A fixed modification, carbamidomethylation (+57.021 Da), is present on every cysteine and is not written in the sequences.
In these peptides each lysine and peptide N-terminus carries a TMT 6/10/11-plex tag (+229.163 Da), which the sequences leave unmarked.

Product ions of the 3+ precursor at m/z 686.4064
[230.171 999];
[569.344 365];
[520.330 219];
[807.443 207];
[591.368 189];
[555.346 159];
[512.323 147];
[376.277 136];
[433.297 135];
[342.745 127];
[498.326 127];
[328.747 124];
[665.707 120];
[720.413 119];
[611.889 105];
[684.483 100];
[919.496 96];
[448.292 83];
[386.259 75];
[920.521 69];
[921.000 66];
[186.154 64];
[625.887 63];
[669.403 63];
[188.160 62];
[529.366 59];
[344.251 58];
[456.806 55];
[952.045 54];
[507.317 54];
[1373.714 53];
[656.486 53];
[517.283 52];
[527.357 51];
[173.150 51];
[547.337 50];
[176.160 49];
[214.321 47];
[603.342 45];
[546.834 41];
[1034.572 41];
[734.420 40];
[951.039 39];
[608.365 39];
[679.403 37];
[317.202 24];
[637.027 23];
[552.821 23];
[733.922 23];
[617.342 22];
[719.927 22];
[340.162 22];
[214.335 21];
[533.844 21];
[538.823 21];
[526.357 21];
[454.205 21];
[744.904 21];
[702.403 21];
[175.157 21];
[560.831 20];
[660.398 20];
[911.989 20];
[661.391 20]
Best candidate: PKPNQNLSEASGK
Assignment confidence: high
Molecular formula: C81[13C]12H156N21[15N]3O27; Calculated monoisotopic mass: 2056.1885 Da; Bonds covered: 10 of 12; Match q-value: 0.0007; Species: Mus musculus; Neutral mass: 2056.197 Da; Order not shown by the fragments: P1-K2, P3-N4
Explained peaks: y_1+ = 376.277 | y_2+ = 433.297 | y_3+ = 520.330 | y_4+ = 591.368 | y_5+ = 720.413 | y_6+ = 807.443 | y_7+ = 920.521 | y_8+ = 1034.572 | y_11+ = 1373.714 | b_2+ = 684.483 | b_2++ = 342.745 | b_4++ = 448.292 | b_5++ = 512.323 | b_6++ = 569.344 | b_7++ = 625.887 | b_8++ = 669.403 | b_9++ = 733.922 | y_5-H2O+ = 702.403 | b_6-NH3++ = 560.831 | b_8-H2O++ = 660.398 | a_2+ = 656.486 | internal PNQ = 340.162 | internal PNQN = 454.205 | cleaved tag = 230.171 | b_9++ iso1 = 734.420

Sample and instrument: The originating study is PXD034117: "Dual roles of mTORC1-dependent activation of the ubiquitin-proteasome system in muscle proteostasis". Organism(s): Mus musculus. Conditions of this sample: material: skeletal muscle. The protease here was trypsin. Spectra were acquired on Q Exactive HF.